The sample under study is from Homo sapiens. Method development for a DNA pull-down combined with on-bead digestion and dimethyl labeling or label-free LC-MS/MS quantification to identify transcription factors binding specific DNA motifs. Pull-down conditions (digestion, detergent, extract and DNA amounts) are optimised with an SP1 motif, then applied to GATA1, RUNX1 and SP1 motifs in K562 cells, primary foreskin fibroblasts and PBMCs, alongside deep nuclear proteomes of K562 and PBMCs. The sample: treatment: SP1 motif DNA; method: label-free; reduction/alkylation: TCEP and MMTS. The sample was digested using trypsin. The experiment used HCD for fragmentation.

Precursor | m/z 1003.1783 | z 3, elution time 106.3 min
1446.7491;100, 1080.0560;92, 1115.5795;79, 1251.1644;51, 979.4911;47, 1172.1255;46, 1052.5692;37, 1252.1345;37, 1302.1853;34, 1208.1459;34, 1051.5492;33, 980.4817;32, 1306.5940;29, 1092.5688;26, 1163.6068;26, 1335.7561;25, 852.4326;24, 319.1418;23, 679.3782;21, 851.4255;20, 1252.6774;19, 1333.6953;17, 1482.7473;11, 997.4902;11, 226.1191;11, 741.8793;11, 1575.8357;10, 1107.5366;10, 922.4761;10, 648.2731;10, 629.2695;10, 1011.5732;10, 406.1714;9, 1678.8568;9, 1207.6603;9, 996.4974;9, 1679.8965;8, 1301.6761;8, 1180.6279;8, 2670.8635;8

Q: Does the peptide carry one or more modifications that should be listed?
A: No modification to report.

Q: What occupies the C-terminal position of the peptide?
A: K (lysine).

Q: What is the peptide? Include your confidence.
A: FGNSTSALAGPSLTEKPWALGAGDFNSALK (firm, 99%)

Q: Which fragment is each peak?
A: 679.3782 y6, 851.4255 y8, 922.4761 y9, 979.4911 y10, 1092.5688 y11, 1163.6068 y12, 1446.7491 y14, 852.4326 y16++, 1051.5492 y20++, 1080.0560 y21++, 1115.5795 y22++, 1172.1255 y23++, 1207.6603 y24++, 1251.1644 y25++, 1301.6761 y26++, 319.1418 b3, 406.1714 b4, 648.2731 b7-NH3, 997.4902 p-NH3+++, 226.1191 internal AGP